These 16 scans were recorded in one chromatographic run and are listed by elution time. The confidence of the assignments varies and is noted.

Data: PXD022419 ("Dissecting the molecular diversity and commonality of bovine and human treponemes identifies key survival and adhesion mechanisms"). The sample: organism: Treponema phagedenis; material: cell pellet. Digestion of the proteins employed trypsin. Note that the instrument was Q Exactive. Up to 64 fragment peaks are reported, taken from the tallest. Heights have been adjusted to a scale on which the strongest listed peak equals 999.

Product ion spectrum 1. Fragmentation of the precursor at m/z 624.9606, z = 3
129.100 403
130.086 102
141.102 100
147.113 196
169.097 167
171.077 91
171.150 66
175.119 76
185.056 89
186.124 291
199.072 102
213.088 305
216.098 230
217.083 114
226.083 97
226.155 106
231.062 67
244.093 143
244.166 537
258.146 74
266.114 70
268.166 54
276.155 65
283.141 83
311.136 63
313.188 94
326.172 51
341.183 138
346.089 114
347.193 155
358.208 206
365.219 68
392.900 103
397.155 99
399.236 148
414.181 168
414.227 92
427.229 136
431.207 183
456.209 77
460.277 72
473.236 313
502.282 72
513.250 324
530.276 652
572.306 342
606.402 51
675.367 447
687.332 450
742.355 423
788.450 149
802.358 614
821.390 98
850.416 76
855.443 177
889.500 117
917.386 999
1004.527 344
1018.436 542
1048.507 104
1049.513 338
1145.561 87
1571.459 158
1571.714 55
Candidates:
1) MNK[Carbamidomethyl]VPDLTDDDVDNPK [0.55]
2) M[Carbamidomethyl]NKVPDLTDDDVDNPK [0.15]
Matched peaks, taking the likeliest candidate: y1 = 147.113, y2 = 244.166, y3 = 358.208, y4 = 473.236, y5 = 572.306, y6 = 687.332, y7 = 802.358, y8 = 917.386, y9 = 1018.436, b3 = 431.207, b4 = 530.276, b6 = 742.355, b7 = 855.443, y1-NH3 = 130.086, y2-H2O = 226.155, y3-NH3 = 341.183, y4-NH3 = 456.209, b3-NH3 = 414.181, b4-NH3 = 513.250, a4 = 502.282, int(TD-H2O) = 199.072, int(PD) = 213.088, int(TD) = 217.083, int(DD) = 231.062, int(PDL) = 326.172, int(DDD) = 346.089, int(NK[Carbamidomethyl]V) = 399.236

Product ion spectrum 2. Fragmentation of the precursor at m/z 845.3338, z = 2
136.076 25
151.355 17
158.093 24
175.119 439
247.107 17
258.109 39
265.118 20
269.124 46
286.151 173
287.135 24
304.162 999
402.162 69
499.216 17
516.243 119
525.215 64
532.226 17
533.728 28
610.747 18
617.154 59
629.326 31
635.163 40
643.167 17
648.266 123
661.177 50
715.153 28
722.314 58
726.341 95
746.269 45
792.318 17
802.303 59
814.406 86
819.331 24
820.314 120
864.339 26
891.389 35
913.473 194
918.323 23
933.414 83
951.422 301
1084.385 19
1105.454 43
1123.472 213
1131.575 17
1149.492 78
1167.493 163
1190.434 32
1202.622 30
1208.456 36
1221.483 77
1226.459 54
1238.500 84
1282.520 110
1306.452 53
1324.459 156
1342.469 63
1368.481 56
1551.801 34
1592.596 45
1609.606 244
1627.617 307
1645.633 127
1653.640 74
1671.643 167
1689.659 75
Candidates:
1) EYDDTDVANLPDER + a calcium ion in place of two protons (+37.947 Da) (site open) [0.90]
Matched peaks: y1 = 175.119, y2 = 304.162, y4 = 516.243, y5 = 629.326, y7 = 814.406, y8 = 913.473, y9++ = 533.728, y10 = 1167.493, y11 = 1282.520, y1-NH3 = 158.093, y2-H2O = 286.151, y2-NH3 = 287.135, y3-NH3 = 402.162, y4-NH3 = 499.216, y6-NH3 = 726.341, y9-NH3++ = 525.215, y10-H2O = 1149.492, b12-H2O = 1368.481, a2 = 265.118, parent = 1689.659, immonium Y = 136.076

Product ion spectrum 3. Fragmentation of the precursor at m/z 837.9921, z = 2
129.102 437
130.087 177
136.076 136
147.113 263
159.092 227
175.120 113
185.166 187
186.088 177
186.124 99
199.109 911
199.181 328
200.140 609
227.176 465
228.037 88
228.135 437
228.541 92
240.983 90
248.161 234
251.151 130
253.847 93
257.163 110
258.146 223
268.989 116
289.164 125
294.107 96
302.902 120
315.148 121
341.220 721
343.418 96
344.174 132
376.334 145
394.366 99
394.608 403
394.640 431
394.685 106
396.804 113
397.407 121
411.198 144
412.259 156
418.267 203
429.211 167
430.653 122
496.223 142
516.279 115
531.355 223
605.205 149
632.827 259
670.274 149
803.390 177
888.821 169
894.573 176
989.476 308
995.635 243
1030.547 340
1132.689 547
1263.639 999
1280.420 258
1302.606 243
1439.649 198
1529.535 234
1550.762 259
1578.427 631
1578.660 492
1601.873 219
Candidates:
1) NINSLHTIHLIGITK isolated at M+1 [0.99]
Theoretical neutral mass: 1672.9624 Da
Explained intensity: 26%
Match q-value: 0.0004
Matched peaks: y1 = 147.113, y2 = 248.161, y4 = 418.267, y5 = 531.355, y8 = 894.573, y9 = 995.635, y10 = 1132.689, b2 = 228.135, b4 = 429.211, b9 = 1030.547, y1-H2O = 129.102, y1-NH3 = 130.087, b4-H2O = 411.198, a2 = 200.140

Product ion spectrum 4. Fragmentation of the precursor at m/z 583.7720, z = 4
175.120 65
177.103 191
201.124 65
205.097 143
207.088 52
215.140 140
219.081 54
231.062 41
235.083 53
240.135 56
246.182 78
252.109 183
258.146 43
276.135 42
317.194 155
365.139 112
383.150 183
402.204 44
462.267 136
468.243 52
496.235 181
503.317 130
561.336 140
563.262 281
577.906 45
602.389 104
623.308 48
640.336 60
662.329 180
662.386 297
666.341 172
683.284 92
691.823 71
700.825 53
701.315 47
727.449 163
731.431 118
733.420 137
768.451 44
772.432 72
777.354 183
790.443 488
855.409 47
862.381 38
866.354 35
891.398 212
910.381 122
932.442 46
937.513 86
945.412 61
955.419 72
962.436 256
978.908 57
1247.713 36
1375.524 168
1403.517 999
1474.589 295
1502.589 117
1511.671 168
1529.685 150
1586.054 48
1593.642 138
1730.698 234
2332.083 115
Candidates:
1) HNMILGHESC[Carbamidomethyl]GEVVEVGSLVK plus a calcium ion in place of two protons (+37.947 Da), site not determined [0.90]
Matched peaks: y2 = 246.182, y5 = 503.317, y6 = 602.389, y7 = 731.431, y13++ = 700.825, y14 = 1529.685, y16++ = 862.381, b2 = 252.109, b3 = 383.150, b4 = 496.235, b6 = 666.341, b7++ = 402.204, b8 = 932.442, b12 = 1403.517, b13 = 1502.589, b15 = 1730.698, y4-NH3++ = 215.140, y13-H2O++ = 691.823, y14-H2O = 1511.671, b2-NH3 = 235.083, b3-H2O = 365.139, b18-NH3++ = 978.908, a12 = 1375.524, a13 = 1474.589, parent = 2332.083, int(SL) = 201.124, int(GSL-H2O) = 240.135, int(GSL) = 258.146

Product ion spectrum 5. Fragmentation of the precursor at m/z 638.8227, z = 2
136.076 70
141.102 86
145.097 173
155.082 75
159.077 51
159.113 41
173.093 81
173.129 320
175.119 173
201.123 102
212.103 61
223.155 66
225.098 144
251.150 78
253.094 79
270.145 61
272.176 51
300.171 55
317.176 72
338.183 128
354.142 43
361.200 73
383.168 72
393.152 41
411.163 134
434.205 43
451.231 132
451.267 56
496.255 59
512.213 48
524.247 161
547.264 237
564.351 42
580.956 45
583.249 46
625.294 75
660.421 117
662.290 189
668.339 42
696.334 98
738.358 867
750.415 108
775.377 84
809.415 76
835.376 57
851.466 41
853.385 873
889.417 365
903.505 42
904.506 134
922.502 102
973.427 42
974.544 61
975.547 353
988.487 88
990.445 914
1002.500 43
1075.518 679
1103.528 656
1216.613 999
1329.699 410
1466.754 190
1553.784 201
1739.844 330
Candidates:
1) TVSVNIDGEWR isolated at M+1 [0.99]
Theoretical neutral mass: 1274.6255 Da
Explained intensity: 21%
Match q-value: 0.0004
Matched peaks: y1 = 175.119, y2 = 361.200, y4 = 547.264, y5 = 662.290, y6 = 775.377, y7 = 889.417, y8 = 988.487, y9 = 1075.518, b2 = 201.123, b3-H2O = 270.145, a2 = 173.129

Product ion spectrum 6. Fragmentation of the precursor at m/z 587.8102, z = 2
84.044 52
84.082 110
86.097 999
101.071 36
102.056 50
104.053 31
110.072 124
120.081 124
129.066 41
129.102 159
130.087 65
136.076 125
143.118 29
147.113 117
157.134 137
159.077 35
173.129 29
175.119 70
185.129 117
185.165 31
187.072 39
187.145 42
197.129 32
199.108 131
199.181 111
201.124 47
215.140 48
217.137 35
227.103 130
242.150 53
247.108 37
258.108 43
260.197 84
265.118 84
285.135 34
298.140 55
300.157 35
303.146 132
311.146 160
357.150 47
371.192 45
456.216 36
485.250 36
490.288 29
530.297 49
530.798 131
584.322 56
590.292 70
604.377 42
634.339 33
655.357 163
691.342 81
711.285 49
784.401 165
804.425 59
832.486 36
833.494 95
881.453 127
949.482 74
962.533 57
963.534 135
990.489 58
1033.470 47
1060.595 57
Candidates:
1) IAGELTSTVFH [0.90]
Theoretical neutral mass: 1173.6030 Da
Explained intensity: 40%
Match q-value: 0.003
Matched peaks: y2 = 303.146, y5 = 590.292, y6 = 691.342, y7 = 804.425, y9 = 990.489, b2 = 185.129, b3 = 242.150, b4 = 371.192, y2-H2O = 285.135, y4-H2O = 485.250, a2 = 157.134, int(AGE) = 258.108, int(GEL) = 300.157, immonium E-H2O = 84.044, immonium L/I = 86.097, immonium E = 102.056, immonium H = 110.072, immonium F = 120.081

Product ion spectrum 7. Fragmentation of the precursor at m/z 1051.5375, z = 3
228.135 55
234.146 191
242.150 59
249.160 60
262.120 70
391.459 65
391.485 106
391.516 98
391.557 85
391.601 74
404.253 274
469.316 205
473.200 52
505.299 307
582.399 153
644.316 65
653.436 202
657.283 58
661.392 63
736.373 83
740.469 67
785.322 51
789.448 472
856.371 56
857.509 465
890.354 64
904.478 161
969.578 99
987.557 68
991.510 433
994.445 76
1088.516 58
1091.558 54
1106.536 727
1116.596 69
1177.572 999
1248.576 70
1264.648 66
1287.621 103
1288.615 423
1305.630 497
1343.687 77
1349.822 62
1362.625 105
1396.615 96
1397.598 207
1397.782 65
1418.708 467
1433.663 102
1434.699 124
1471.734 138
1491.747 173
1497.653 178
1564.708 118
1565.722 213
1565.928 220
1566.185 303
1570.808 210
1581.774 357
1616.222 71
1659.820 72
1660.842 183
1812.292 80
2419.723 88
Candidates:
1) KNLILASGATNSGDEVYLQADSDGNLTGLSK isolated at M+1 [0.99]
Theoretical neutral mass: 3150.5681 Da
Explained intensity: 61%
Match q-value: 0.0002
Matched peaks: y2 = 234.146, y4 = 404.253, y5 = 505.299, y8 = 789.448, y9 = 904.478, y10 = 991.510, y11 = 1106.536, y12 = 1177.572, y13 = 1305.630, y14 = 1418.708, y15 = 1581.774, b4 = 469.316, b5 = 582.399, b6 = 653.436, b7 = 740.469, b10 = 969.578, b15 = 1471.734, b15++ = 736.373, b16 = 1570.808, y11-H2O = 1088.516, y13-H2O = 1287.621, y13-NH3 = 1288.615, y13-H2O++ = 644.316, int(NL) = 228.135, int(LQ) = 242.150

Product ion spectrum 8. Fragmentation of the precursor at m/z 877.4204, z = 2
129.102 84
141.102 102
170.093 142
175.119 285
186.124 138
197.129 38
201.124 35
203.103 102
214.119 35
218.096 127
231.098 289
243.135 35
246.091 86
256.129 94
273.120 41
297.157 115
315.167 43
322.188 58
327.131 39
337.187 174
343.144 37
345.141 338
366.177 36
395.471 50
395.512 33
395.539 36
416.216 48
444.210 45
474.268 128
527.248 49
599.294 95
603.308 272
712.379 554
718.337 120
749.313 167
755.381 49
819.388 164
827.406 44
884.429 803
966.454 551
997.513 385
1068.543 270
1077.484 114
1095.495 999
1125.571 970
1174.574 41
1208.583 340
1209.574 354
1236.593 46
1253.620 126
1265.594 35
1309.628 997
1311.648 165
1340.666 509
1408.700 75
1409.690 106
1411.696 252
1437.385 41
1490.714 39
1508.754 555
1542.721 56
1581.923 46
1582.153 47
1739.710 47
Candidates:
1) NMPASQGAIGDIYNFR [0.99]
Theoretical neutral mass: 1752.8254 Da
Explained intensity: 43%
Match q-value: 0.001
Matched peaks: y1 = 175.119, y2 = 322.188, y4 = 599.294, y5 = 712.379, y6 = 827.406, y7 = 884.429, y8 = 997.513, y9 = 1068.543, y10 = 1125.571, y11 = 1253.620, y12 = 1340.666, y13 = 1411.696, y14 = 1508.754, b2 = 246.091, b3 = 343.144, y11-NH3 = 1236.593, a2 = 218.096, int(PAS) = 256.129, int(SQG) = 273.120
Further peaks fit a co-eluting peptide: TENVTIEFTDEAIDR/2 at m/z 876.92, with b2 = 231.098, b3 = 345.141, b4 = 444.210, y4 = 474.268, y5 = 603.308, y6 = 718.337, y7 = 819.388, y8 = 966.454, y9 = 1095.495, y10 = 1208.583, y11 = 1309.628, y12 = 1408.700

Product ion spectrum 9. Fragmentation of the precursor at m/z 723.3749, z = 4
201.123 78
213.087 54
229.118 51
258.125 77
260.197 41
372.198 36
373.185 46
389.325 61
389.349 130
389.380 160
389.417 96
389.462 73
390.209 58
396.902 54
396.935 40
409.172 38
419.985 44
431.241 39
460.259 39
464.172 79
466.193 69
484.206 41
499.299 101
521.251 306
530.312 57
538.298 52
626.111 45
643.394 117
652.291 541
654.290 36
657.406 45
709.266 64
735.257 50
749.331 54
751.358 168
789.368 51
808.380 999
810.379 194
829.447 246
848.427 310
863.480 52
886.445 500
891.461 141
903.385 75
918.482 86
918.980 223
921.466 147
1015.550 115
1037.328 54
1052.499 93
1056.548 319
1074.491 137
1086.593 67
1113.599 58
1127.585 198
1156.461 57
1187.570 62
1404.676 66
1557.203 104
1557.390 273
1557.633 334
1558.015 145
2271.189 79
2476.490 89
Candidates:
1) VPPHVLVEKEDLTSGYAMLGVMMNTR isolated at M+3 [0.90]
Theoretical neutral mass: 2886.4442 Da
Explained intensity: 36%
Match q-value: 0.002
Matched peaks: y3 = 390.209, y4 = 521.251, y5 = 652.291, y6 = 751.358, y7 = 808.380, y8 = 921.466, y9 = 1052.499, b4 = 431.241, b5 = 530.312, b6 = 643.394, b17++ = 918.482, y3-H2O = 372.198, y3-NH3 = 373.185, int(TSGY) = 409.172, b17++ isotope = 918.980

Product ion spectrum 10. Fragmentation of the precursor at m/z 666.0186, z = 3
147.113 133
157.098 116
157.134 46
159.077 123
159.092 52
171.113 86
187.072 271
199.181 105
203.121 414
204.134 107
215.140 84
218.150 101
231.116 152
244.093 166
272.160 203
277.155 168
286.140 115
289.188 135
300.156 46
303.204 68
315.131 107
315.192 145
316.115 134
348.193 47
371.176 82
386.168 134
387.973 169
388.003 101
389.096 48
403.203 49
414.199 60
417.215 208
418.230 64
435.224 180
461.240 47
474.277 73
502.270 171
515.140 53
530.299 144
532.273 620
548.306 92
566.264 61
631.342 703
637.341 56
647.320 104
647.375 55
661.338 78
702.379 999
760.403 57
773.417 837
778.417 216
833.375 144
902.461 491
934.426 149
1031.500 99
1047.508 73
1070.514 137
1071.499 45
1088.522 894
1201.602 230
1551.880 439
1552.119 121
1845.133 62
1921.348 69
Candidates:
1) M[Oxidation]VSALYLIGEEAAVNEAAK isolated at M+1 [0.90]
Theoretical neutral mass: 1994.0030 Da
Explained intensity: 63%
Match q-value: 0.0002
Matched peaks: y1 = 147.113, y2 = 218.150, y3 = 289.188, y4 = 418.230, y5 = 532.273, y6 = 631.342, y7 = 702.379, y8 = 773.417, y9 = 902.461, y10 = 1031.500, y11 = 1088.522, y12 = 1201.602, y3-NH3 = 272.160, y11-H2O = 1070.514, y11-NH3 = 1071.499, int(SA) = 159.077, int(IG) = 171.113, int(GE) = 187.072, int(NE) = 244.093, int(LY) = 277.155, int(IGE) = 300.156, int(NEA) = 315.131, int(GEE) = 316.115, int(ALY) = 348.193, int(NEAA) = 386.168, int(AVNE) = 414.199, int(SALY) = 435.224

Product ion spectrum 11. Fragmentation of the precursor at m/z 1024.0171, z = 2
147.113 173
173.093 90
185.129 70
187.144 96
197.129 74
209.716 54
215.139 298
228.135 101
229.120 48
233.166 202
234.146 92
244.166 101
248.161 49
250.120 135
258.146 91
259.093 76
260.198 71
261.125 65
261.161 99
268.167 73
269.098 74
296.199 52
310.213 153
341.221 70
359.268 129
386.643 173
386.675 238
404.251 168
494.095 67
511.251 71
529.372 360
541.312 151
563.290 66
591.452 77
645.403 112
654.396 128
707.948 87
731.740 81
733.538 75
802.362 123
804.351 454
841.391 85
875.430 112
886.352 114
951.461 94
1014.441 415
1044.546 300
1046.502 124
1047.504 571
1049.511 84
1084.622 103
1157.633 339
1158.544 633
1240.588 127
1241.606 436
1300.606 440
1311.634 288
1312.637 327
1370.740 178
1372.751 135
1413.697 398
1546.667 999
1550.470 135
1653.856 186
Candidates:
1) ATLDGM[Oxidation]ANVLNEFLHGISK isolated at M+1 [0.85]
Theoretical neutral mass: 2045.0252 Da
Explained intensity: 15%
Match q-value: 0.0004
Matched peaks: y1 = 147.113, y2 = 234.146, y4 = 404.251, y5 = 541.312, y6 = 654.396, y9 = 1044.546, y10 = 1157.633, y12 = 1370.740, b2 = 173.093, b3-H2O = 268.167

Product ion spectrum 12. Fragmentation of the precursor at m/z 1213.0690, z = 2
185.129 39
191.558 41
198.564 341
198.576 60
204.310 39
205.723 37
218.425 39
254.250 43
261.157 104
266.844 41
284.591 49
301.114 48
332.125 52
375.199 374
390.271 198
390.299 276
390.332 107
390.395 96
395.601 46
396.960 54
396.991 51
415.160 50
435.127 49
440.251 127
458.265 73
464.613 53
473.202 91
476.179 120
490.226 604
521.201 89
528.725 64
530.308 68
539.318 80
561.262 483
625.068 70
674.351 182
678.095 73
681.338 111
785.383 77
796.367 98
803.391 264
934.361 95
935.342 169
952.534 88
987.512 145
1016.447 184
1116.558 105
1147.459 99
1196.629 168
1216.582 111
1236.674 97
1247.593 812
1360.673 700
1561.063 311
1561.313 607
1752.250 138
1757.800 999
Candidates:
1) YGDNATDNTIIMEAIELAN[Deamidated]NNK [0.95]
Theoretical neutral mass: 2424.1115 Da
Explained intensity: 46%
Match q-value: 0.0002
Matched peaks: y2 = 261.157, y3 = 375.199, y4 = 490.226, y5 = 561.262, y6 = 674.351, y7 = 803.391, y9 = 987.512, y10 = 1116.558, y11 = 1247.593, y12 = 1360.673, b5 = 521.201, y4-NH3 = 473.202, y7-H2O = 785.383, b9-H2O = 934.361, b9-NH3 = 935.342, int(AI) = 185.129, int(DNA) = 301.114, int(MEA) = 332.125, int(AN[Deamidated]NN) = 415.160

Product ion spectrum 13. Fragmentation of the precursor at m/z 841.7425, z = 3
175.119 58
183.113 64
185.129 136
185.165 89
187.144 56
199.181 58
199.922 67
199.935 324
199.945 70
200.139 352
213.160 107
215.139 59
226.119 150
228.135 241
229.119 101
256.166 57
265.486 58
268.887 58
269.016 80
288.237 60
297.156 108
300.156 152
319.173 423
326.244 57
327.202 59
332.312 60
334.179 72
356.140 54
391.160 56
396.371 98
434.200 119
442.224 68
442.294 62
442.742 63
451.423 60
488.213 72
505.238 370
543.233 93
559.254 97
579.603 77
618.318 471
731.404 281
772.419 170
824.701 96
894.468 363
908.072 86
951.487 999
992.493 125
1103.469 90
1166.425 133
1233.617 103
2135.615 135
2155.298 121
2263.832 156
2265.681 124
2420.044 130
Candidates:
1) ALDMQEENATALN[Deamidated]GLGYILADSGR [0.80]
2) ALDMQEENATALNGLGYILADSGR isolated at M+1 [0.05]
Matched peaks, taking the likeliest candidate: y1 = 175.119, y3 = 319.173, y4 = 434.200, y5 = 505.238, y6 = 618.318, y7 = 731.404, y8 = 894.468, y9 = 951.487, b2 = 185.129, b3 = 300.156, b5 = 559.254, b10 = 1103.469, y5-NH3 = 488.213, int(GLG) = 228.135, int(LD) = 229.119, int(LGY) = 334.179

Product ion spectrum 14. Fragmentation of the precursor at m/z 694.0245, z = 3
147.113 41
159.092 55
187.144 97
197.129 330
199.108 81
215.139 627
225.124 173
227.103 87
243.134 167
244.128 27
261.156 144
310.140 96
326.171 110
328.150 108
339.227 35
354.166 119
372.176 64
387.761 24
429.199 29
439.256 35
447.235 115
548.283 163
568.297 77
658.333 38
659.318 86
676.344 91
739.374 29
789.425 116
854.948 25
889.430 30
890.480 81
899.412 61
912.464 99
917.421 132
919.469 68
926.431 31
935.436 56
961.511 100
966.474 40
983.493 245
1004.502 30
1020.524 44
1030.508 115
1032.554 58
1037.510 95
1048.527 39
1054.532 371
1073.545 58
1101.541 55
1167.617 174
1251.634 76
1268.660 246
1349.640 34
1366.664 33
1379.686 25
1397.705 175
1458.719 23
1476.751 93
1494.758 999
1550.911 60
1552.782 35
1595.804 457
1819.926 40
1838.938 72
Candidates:
1) EIEITPETLAATLQTWNK plus a sodium ion in place of a proton (+21.982 Da), site not determined [0.90]
Matched peaks: y1 = 147.113, y2 = 261.156, y3 = 447.235, y4 = 548.283, y5 = 676.344, y6 = 789.425, y7 = 890.480, y8 = 961.511, y9 = 1032.554, y12 = 1397.705, y13 = 1494.758, y14 = 1595.804, y15++ = 854.948, y16++ = 919.469, b2 = 243.134, b3 = 372.176, b8 = 935.436, b9 = 1048.527, b16 = 1819.926, y2-NH3 = 244.128, y5-H2O = 658.333, y5-NH3 = 659.318, y12-H2O = 1379.686, y13-H2O = 1476.751, y13-NH3++ = 739.374, b2-H2O = 225.124, b3-H2O = 354.166, b5-H2O = 568.297, b8-H2O = 917.421, b9-H2O = 1030.508, b10-H2O = 1101.541, a2 = 215.139, a9 = 1020.524, int(TP) = 199.108, immonium W = 159.092

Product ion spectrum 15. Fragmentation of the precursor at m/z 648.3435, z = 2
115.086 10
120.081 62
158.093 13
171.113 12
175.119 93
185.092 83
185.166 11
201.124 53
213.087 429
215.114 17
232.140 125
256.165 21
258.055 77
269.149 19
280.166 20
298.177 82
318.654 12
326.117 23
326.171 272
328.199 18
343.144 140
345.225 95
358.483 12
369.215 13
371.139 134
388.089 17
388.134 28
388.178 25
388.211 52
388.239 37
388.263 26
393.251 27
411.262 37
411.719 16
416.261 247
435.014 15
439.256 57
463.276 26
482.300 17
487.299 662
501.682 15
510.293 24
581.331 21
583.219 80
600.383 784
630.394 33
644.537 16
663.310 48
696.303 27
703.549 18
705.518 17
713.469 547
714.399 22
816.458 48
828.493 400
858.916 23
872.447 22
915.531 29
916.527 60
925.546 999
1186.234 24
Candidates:
1) C[Carbamidomethyl]N[Ammonia-loss]LPDILAAIGR [0.75]
Matched peaks: y1 = 175.119, y2 = 232.140, y3 = 345.225, y4 = 416.261, y5 = 487.299, y6 = 600.383, y7 = 713.469, y8 = 828.493, y9 = 925.546, y9++ = 463.276, b2 = 258.055, b3 = 371.139, b5 = 583.219, b6 = 696.303, y1-NH3 = 158.093, y2-NH3 = 215.114, y3-NH3 = 328.199, a3 = 343.144, int(IG) = 171.113, int(PD-CO) = 185.092, int(PD) = 213.087, int(LAA) = 256.165, int(LPD) = 326.171, int(LPDI) = 439.256, int(PDILA) = 510.293, int(PDILAA) = 581.331

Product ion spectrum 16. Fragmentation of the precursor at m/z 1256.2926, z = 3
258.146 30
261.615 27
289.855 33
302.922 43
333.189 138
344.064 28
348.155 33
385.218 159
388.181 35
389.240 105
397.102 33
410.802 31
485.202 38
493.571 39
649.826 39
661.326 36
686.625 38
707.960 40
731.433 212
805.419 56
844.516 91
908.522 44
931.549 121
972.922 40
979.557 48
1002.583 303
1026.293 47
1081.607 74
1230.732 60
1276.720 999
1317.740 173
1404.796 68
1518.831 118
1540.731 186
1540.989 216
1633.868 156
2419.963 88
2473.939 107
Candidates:
1) QLNGSIESQATSVAESSSSVEQMVSN[Deamidated]IASITQILEK [0.45]
2) QLN[Deamidated]GSIESQATSVAESSSSVEQMVSNIASITQILEK [0.10]
Matched peaks, taking the likeliest candidate: y3 = 389.240, y6 = 731.433, y7 = 844.516, y8 = 931.549, y9 = 1002.583, y12 = 1317.740, y2-H2O = 258.146, int(SQAT) = 388.181